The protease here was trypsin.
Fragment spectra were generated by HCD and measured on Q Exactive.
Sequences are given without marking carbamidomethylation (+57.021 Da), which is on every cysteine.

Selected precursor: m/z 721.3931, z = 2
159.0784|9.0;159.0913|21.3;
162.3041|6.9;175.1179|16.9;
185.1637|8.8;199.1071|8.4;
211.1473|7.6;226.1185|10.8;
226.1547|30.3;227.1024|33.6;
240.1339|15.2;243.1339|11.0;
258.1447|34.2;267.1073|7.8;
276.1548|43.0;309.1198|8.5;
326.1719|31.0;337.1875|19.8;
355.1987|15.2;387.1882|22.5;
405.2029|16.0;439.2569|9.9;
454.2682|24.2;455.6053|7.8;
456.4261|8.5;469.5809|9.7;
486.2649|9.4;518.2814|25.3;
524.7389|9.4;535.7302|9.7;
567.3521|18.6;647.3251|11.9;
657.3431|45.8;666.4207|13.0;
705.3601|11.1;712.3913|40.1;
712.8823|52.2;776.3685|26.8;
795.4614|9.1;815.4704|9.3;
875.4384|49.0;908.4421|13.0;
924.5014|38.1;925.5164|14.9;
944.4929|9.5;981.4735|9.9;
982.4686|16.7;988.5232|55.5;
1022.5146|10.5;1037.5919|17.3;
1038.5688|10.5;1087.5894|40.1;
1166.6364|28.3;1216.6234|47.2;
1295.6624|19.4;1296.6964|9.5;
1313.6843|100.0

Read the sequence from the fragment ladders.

The precursor ion at m/z 721.3931 carries charge 2+, so its neutral mass is 1440.772 Da.

y fragments, read from the C-terminus, starting with one water and one proton (19.018):
y2 276.1548: +257.1370 = a gap, perhaps E + K, or R + T
y3 405.2029: +129.0481 = E
y4 518.2814: +113.0785 = L/I
y5 647.3251: +129.0437 = E
y6 776.3685: +129.0434 = E
y7 875.4384: +99.0699 = V
y8 988.5232: +113.0848 = L/I
y9 1087.5894: +99.0662 = V
y10 1216.6234: +129.0340 = E
y11 1313.6843: +97.0609 = P
Subtract the last y ion from the whole peptide (MH+): 128.09 = K

b ions read from the N-terminal end; the starting point is a proton (1.007):
b2 226.1547: +225.1474 = a gap, perhaps K + P
b3 355.1987: +129.0440 = E
b4 454.2682: +99.0695 = V
b5 567.3521: +113.0839 = L/I
b6 666.4207: +99.0686 = V
b7 795.4614: +129.0407 = E
b8 924.5014: +129.0400 = E
b9 1037.5919: +113.0905 = L/I
b10 1166.6364: +129.0445 = E
b11 1295.6624: +129.0260 = E
The last b ion falls 128.11 short of MH+ minus water, which corresponds to K

Calculated mass 1440.771 Da; matched peptide KPEVIVEEIEEK. These steps cannot tell L from I.

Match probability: 99%
Fragment ions: [(276.1548, "y2"), (405.2029, "y3"), (518.2814, "y4"), (647.3251, "y5"), (776.3685, "y6"), (875.4384, "y7"), (988.5232, "y8"), (1087.5894, "y9"), (1216.6234, "y10"), (1313.6843, "y11"), (657.3431, "y11++"), (226.1547, "b2"), (355.1987, "b3"), (454.2682, "b4"), (567.3521, "b5"), (666.4207, "b6"), (795.4614, "b7"), (924.5014, "b8"), (1037.5919, "b9"), (1166.6364, "b10"), (1295.6624, "b11"), (258.1447, "y2-H2O"), (387.1882, "y3-H2O"), (337.1875, "b3-H2O"), (712.3913, "prec-H2O++"), (712.8823, "prec-NH3++"), (199.1071, "internal-PE-CO"), (227.1024, "internal-PE"), (243.1339, "internal-EI"), (326.1719, "internal-PEV"), (439.2569, "internal-PEVI")]